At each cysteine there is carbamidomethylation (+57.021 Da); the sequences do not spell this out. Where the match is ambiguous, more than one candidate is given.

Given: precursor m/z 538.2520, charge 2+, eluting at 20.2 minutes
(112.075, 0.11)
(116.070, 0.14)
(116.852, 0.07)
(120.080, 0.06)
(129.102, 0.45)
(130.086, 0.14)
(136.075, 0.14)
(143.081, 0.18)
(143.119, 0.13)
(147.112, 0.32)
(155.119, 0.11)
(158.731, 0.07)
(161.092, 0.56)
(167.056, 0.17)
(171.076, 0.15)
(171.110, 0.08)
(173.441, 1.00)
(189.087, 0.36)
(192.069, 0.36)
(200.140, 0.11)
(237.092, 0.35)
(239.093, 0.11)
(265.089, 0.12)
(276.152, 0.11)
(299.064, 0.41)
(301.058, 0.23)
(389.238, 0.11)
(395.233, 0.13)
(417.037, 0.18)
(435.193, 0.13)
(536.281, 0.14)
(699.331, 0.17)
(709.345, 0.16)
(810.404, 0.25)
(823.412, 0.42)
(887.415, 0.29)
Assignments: 147.112 = y1 | 276.152 = y2 | 389.238 = y3 | 699.331 = y5 | 887.415 = y7 | 189.087 = b2 | 129.102 = y1-H2O | 130.086 = y1-NH3 | 823.412 = y7-CH4SO | 171.076 = b2-H2O | 161.092 = a2 | 136.075 = immonium Y
What it could be:
- TSSTYM[Oxidation]IEK, very high, 99%
PTMs: oxidation on M6; Monoisotopic mass: 1074.4903 Da; Mass error: -0.8 ppm; Backbone bonds with an ion: 5 of 8; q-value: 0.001; From protein: UDP-N-acetylmuramoyl-L-alanyl-D-glutamate--2,6-diaminopimelate ligase (murE, Q8R635); Location: 113-121; Measured neutral mass: 1074.489 Da; Residues whose order the peaks leave open: T1-S2, S3-T4, Y5-M6

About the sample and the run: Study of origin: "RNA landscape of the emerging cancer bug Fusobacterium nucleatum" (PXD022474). Species: Fusobacterium nucleatum subsp. nucleatum ATCC 23726. Recorded for this sample: strain: ATCC 23726. Protease: trypsin. Setup: Orbitrap Fusion, HCD.